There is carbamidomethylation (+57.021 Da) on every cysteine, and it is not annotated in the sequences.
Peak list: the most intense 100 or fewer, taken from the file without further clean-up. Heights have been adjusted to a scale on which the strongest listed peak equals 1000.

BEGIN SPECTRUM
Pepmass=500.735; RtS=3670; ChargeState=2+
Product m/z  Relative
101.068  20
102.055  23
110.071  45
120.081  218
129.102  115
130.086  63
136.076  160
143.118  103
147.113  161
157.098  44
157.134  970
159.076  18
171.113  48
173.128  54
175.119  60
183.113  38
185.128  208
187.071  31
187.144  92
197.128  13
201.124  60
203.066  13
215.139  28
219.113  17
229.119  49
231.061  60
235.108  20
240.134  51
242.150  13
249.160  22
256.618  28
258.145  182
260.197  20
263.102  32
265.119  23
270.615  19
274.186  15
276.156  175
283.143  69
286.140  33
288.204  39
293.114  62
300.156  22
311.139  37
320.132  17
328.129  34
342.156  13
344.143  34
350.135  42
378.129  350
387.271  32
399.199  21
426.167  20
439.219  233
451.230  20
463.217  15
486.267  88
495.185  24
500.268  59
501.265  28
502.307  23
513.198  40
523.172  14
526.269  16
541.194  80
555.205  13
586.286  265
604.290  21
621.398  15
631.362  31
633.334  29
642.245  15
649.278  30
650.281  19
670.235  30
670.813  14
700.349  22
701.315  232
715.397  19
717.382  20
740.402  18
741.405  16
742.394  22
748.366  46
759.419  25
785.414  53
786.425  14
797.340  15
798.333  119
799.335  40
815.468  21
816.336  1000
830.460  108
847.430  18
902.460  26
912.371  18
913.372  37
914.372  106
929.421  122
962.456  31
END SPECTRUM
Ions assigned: none made
What it could be: not identified
Measured neutral mass: 999.455 Da

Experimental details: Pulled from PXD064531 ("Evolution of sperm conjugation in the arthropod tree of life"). Experimental condition: organism: Cuerna striata; material: spermatostyles (pooled from several males); extract: SDS-PAGE gel slice, in-gel tryptic digest; fraction: gel slice 2. The protease here was trypsin. The mass spectrometer used for acquisition was Orbitrap Fusion Lumos.